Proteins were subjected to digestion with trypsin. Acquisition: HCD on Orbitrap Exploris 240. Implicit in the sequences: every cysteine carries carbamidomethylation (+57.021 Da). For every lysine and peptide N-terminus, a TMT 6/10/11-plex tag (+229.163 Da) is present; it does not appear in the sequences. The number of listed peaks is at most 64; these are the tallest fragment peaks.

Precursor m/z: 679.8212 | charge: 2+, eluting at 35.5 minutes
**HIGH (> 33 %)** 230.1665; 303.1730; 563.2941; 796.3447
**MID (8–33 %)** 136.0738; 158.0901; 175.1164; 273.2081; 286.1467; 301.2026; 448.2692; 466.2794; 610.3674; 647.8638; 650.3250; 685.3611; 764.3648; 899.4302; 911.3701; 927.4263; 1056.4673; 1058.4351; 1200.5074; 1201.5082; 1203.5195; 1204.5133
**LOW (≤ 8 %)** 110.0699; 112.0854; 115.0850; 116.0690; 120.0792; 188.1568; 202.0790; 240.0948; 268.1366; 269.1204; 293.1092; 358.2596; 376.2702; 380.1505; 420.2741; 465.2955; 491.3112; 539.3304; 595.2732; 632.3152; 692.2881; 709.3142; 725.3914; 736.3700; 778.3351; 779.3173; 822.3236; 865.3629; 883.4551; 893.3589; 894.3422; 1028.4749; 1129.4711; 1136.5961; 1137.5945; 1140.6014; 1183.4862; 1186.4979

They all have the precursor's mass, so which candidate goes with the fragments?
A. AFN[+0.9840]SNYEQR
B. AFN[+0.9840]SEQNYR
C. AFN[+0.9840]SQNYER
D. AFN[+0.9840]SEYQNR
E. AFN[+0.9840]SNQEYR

Option A.

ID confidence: confident, 99%
Explained peaks: y1+ 175.1164; y2+ 303.1730; y4+ 595.2732; y5+ 709.3142; y6+ 796.3447; y7+ 911.3701; y8+ 1058.4351; b1+ 301.2026; b2+ 448.2692; b3+ 563.2941; b4+ 650.3250; b5+ 764.3648; b6+ 927.4263; b7+ 1056.4673; y1-NH3+ 158.0901; y2-NH3+ 286.1467; y5-NH3+ 692.2881; y6-H2O+ 778.3351; y6-NH3+ 779.3173; y7-H2O+ 893.3589; y7-NH3+ 894.3422; b4-H2O+ 632.3152; a1+ 273.2081; a2+ 420.2741; a5+ 736.3700; a6+ 899.4302; a7+ 1028.4749; internal-SN 202.0790; internal-YE 293.1092; imm(R-NH3) 112.0854; imm(F) 120.0792; imm(Y) 136.0738; tag ion 230.1665